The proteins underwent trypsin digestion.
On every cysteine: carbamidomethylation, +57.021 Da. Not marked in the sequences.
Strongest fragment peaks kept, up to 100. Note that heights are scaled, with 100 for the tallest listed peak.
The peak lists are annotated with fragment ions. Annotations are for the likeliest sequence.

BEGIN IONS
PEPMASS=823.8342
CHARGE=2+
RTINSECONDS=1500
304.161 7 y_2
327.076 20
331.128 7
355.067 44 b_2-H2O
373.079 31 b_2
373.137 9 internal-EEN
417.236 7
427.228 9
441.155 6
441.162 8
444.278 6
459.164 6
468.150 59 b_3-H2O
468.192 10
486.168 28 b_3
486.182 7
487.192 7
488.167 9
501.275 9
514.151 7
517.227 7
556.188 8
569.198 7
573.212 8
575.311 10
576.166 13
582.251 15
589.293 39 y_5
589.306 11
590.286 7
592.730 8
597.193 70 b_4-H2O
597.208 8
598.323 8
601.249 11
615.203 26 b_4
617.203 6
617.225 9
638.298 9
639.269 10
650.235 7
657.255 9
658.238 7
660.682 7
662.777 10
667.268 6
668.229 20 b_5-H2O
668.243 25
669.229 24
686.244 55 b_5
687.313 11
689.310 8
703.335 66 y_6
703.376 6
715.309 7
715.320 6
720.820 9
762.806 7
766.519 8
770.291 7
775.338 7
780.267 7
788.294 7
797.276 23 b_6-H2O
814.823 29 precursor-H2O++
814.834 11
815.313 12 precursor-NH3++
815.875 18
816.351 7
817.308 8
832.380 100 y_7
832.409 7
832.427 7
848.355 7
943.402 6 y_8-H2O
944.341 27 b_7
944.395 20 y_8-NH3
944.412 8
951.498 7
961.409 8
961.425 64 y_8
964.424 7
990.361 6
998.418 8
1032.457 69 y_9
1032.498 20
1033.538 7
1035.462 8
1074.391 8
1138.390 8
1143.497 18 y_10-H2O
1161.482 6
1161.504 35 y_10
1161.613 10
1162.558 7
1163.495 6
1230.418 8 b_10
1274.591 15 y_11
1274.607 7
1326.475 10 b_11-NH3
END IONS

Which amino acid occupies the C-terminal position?
Arginine, written R.

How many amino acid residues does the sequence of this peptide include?
A total of 13 residues.

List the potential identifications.
EY(ph)LEAEENGDLER
Confidence: 99%

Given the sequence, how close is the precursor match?
Theoretical m/z = 823.8327, thus error = +1.8 ppm.

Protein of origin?
Splicing factor ESS-2 homolog (ESS2, Q96DF8), residues 67 to 79.

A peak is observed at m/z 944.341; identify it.
The signal at m/z 944.341 is annotated b_7: the first 7 residues (EYLEAEE), charge 1+.

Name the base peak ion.
You are looking at y_7 at m/z 832.380, which corresponds to the last 7 residues (ENGDLER), charge 1+.